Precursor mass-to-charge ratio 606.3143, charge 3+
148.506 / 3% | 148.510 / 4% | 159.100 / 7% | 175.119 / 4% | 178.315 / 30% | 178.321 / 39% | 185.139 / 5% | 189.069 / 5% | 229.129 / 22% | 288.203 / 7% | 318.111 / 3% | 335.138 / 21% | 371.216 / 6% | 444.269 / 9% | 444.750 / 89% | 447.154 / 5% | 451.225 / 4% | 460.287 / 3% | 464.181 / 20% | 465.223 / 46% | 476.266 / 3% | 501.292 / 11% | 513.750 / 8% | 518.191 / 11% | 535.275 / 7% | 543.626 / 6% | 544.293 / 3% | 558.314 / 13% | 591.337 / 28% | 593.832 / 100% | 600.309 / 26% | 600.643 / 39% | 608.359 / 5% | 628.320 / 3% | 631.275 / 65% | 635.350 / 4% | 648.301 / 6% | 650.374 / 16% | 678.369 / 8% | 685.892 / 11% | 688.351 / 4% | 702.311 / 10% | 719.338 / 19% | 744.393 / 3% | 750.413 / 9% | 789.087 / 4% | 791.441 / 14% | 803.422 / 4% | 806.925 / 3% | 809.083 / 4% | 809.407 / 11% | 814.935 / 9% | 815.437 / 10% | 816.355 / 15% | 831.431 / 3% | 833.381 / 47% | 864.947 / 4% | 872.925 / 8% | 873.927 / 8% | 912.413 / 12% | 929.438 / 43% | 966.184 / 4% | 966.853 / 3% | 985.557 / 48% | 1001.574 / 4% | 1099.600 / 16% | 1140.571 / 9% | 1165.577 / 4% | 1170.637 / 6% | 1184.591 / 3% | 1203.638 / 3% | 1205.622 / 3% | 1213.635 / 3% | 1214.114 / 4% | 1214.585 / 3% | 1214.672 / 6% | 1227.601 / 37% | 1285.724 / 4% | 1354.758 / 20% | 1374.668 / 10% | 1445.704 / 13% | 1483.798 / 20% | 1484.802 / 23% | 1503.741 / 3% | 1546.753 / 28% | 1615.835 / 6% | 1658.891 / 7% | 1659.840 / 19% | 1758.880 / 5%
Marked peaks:
y1 +R: 175.12
y2 +L: 288.20
y4 +AT: 460.29
y7 +PSF: 791.44
y8²⁺ +P: 444.75
y9 +L: 1001.57
y9²⁺: 501.29
y10²⁺ +N: 558.31
y11²⁺ +A: 593.83
y12²⁺ +I: 650.37
y13²⁺ +A: 685.89
y14²⁺ +E: 750.41
y15²⁺ +E: 814.94
y15³⁺: 543.63
z1 +R: 159.10
z4 +ATL: 444.27
z5 +F: 591.34
z6 +S: 678.37
z9 +LPP: 985.56
z10 +N: 1099.60
z11 +A: 1170.64
z13 +AI: 1354.76
z14 +E: 1483.80
z15²⁺ +E: 806.93
b2 +GM: 189.07
b3 +E: 318.11
b4 +E: 447.15
b5 +A: 518.19
b6 +I: 631.28
b7 +A: 702.31
b8 +N: 816.36
b9 +L: 929.44
c3 +GME: 335.14
c4 +E: 464.18
c6 +AI: 648.30
c7 +A: 719.34
c8 +N: 833.38
c11 +LPP: 1140.57
c12 +S: 1227.60
c13 +F: 1374.67
c14 +A: 1445.70
c15 +T: 1546.75
c16 +L: 1659.84
z14+H: 1484.80
b9-NH3: 912.41
parent-H2O³⁺: 600.31
parent-NH3³⁺: 600.64
y15²⁺ iso1: 815.44
Proposed sequence: GMEEAIANLPPSFATLR (high)
Mods: none | Elemental formula: C80H129N21O25S | Theoretical neutral mass: 1815.9189 Da | Intensity explained: 76% | Bonds covered: 15 of 16 | Residues whose order the peaks leave open: G1-M2

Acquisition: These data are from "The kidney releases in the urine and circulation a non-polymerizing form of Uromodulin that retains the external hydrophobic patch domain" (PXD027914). Recorded for this sample: organism: Homo sapiens; method: Orbitrap Fusion Lumos, trypsin digest, EThcD. Digestion was done with trypsin. The fragmentation method was EThcD.